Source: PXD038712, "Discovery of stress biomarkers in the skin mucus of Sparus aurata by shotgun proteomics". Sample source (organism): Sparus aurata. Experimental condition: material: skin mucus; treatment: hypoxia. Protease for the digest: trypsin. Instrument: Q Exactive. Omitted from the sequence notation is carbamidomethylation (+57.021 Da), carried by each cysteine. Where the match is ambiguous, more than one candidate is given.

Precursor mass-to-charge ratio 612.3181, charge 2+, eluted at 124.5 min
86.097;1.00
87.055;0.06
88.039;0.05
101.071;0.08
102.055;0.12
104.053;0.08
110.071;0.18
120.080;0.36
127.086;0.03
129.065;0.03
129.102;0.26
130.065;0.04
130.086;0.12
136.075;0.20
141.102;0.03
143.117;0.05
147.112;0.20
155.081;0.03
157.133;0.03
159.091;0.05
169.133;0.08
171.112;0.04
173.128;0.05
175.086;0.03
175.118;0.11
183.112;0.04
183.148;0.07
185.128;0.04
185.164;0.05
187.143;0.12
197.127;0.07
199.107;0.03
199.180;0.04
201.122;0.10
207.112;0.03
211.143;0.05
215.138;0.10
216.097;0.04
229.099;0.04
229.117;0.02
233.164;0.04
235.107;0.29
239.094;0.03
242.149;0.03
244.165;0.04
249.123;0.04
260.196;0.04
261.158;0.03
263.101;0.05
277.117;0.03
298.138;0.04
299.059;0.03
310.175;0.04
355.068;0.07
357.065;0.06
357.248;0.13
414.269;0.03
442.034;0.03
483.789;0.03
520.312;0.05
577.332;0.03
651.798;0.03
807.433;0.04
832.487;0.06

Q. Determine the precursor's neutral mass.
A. Evaluating 2 × (m/z − 1.00728) gives 1222.622 Da.

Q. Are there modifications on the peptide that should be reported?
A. The answer is no.

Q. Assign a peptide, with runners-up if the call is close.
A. DFEFSQLPLK
Confidence: 0.99
Close rivals: none close

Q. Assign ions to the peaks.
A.
imm(L/I) 86.097
imm(F) 120.080
a2 235.107
y1-H2O 129.102
y1 147.112
y3 357.248
imm(E) 102.055
y1-NH3 130.086
imm(Q) 101.071
internal-LP-CO 183.148
y7 832.487
b2 263.101
internal-LP 211.143
a1 88.039
internal-SQ 216.097
internal-FE-CO 249.123
y2 260.196
internal-FE 277.117
internal-QL 242.149

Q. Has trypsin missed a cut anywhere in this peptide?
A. Missed sites: 0.

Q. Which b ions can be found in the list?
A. b2.

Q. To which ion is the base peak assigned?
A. m/z 86.097 is due to imm(L/I), that is, the immonium ion of leucine or isoleucine.

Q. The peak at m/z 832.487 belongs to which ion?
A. You are looking at y7 at m/z 832.487, which corresponds to the last 7 residues (FSQLPLK), charge 1+.